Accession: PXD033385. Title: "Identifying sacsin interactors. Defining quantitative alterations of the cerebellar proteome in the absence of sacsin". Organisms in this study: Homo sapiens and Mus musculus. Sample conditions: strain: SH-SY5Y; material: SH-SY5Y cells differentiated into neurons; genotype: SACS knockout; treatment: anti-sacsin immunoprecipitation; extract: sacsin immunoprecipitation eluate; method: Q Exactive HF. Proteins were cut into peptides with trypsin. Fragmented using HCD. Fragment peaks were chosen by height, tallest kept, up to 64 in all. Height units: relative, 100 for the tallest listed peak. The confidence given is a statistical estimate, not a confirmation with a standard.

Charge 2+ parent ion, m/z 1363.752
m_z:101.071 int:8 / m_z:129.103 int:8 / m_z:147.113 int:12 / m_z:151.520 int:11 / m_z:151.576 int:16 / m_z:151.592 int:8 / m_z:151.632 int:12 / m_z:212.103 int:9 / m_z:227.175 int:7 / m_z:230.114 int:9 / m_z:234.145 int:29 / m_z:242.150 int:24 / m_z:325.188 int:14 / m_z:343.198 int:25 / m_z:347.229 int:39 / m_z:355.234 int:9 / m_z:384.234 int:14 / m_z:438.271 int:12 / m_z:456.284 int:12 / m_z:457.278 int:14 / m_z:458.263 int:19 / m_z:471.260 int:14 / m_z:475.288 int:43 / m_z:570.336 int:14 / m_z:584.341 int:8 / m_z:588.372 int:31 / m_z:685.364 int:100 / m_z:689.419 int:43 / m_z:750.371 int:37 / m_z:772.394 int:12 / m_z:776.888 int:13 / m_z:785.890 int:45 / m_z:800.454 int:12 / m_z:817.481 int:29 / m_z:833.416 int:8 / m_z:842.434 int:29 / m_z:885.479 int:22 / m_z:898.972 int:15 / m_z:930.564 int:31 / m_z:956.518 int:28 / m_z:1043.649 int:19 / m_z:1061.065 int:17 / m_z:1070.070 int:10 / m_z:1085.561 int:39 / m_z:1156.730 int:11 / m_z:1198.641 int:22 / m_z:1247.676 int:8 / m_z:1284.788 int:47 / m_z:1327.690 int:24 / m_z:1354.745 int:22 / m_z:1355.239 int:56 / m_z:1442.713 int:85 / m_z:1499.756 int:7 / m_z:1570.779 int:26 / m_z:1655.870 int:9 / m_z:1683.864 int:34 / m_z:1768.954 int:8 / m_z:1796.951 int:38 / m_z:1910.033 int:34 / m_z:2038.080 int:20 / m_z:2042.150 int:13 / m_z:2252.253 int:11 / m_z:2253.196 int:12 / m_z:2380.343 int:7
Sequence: RGAVSVDSLAELEDGALLLQTLQLSK (99%)
Chemical formula: C118H204N32O41 | Calculated mass: 2725.4862 Da | Protein match: Rho GTPase-activating protein 36 (ARHGAP36, Q6ZRI8) | Species: Homo sapiens | Order not fixed by the main ion series: R1-V4, S5-V6
Marked peaks:
  101.071 imm(Q)
  129.103 y1-18
  147.113 y1
  212.103 int QT-18
  227.175 int LL
  230.114 int QT
  234.145 y2
  242.150 int LQ
  325.188 int LQT-18
  343.198 int LQT
  347.229 y3
  355.234 int LLQ
  384.234 b4
  456.284 int LLQT
  457.278 y4-18
  458.263 y4-17
  471.260 int QTLQ
  475.288 y4
  570.336 b6
  588.372 y5
  685.364 b7
  689.419 y6
  750.371 b15^2
  772.394 b8
  776.888 b16-18^2
  785.890 b16^2
  800.454 y7-17
  817.481 y7
  842.434 b17^2
  885.479 b9
  898.972 b18^2
  930.564 y8
  956.518 b10
  1043.649 y9
  1061.065 b21-18^2
  1070.070 b21^2
  1085.561 b11
  1156.730 y10
  1198.641 b12
  1284.788 y12
  1327.690 b13
  1354.745 precursor-18^2
  1355.239 precursor-17^2
  1442.713 b14
  1570.779 b16
  1655.870 a17
  1683.864 b17
  1768.954 a18
  1796.951 b18
  1910.033 b19
  2038.080 b20
  2042.150 y19